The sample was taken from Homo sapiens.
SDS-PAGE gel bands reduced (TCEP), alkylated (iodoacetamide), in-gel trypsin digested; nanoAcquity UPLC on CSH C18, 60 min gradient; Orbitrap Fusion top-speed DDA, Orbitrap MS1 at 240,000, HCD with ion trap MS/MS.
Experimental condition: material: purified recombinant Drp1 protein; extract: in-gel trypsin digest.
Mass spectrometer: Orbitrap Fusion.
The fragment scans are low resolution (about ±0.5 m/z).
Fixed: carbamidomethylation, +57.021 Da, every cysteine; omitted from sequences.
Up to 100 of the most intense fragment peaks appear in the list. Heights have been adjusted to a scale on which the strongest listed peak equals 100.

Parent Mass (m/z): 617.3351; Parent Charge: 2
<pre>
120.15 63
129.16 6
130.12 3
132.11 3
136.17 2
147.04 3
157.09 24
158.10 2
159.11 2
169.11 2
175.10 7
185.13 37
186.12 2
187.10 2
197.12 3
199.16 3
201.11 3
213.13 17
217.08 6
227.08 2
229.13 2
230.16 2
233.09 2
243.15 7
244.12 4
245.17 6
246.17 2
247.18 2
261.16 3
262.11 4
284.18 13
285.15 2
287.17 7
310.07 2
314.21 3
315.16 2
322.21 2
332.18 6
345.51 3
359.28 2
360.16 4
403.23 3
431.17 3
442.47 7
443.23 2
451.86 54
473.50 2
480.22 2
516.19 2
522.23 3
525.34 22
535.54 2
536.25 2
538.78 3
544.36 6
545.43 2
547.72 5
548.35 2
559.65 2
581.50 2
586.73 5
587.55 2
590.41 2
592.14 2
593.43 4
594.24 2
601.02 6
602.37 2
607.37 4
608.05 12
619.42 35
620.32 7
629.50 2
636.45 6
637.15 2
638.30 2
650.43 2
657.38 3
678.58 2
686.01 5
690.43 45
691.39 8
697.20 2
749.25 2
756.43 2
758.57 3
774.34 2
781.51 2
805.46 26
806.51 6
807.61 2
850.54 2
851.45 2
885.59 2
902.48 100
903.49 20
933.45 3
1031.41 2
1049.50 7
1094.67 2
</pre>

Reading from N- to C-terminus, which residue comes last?
Residue: lysine (K).

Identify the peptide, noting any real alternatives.
#1 ILT[Phospho]LLGPNGAGK | secure

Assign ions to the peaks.
147.04 y1+, 332.18 y4+, 902.48 b8+, 187.10 y2-NH3+, 314.21 y4-H2O+, 525.34 y6-H2O+, 310.07 b3-H3PO4+, 536.25 b5-H3PO4+, 593.43 b6-H3PO4+, 690.43 b7-H3PO4+, 199.16 a2+, 608.05 prec-H2O++, 594.24 b6-H3PO4+ 13C, 903.49 b8+ 13C

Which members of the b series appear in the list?
b8.

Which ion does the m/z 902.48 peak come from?
Identity of m/z 902.48: b8+ - the first 8 residues (ILTLLGPN), charge 1+.

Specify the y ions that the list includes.
y1 and y4.